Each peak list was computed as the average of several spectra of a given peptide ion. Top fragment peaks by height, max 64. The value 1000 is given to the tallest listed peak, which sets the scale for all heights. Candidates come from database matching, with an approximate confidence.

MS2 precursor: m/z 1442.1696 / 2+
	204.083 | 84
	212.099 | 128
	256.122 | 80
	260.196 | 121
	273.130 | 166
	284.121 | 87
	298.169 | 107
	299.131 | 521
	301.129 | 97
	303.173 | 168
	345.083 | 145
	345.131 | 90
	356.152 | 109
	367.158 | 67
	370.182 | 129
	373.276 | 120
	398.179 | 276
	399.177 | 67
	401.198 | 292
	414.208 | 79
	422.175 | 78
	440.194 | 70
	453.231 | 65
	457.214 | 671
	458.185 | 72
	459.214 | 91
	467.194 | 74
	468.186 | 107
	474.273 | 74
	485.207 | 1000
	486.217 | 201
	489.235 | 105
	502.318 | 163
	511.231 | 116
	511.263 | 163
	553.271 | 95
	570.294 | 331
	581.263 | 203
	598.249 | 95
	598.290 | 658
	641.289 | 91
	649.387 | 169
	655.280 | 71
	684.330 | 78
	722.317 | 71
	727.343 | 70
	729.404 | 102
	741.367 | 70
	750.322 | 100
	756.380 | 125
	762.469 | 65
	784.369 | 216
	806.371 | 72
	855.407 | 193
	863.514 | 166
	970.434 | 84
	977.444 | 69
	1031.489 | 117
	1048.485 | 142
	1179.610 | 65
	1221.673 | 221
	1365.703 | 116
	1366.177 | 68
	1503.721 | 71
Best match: SPNWIWADTDDTSTNNSDTLFELIK, firm
Modified residues: none; Bonds covered: 14 of 24; Order not fixed by the main ion series: S1-N3, T9-T12, S13-N15, N16-D18, I24-K25
Annotated peaks:
260.196	y2
373.276	y3
502.318	y4
649.387	y5
762.469	y6
863.514	y7
1179.610	y10
741.367	y13++
299.131	b3
485.207	b4
598.290	b5
784.369	b6
855.407	b7
970.434	b8
467.194	b4-H2O
468.186	b4-NH3
581.263	b5-NH3
457.214	a4
570.294	a5
756.380	a6
212.099	internal PN
273.130	internal NW-CO
301.129	internal NW
398.179	internal PNW
414.208	internal NWI
511.263	internal PNWI
399.177	internal PNW isotope
486.217	b4 isotope

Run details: Species sampled: Zea mays. Fragmentation mode: CID.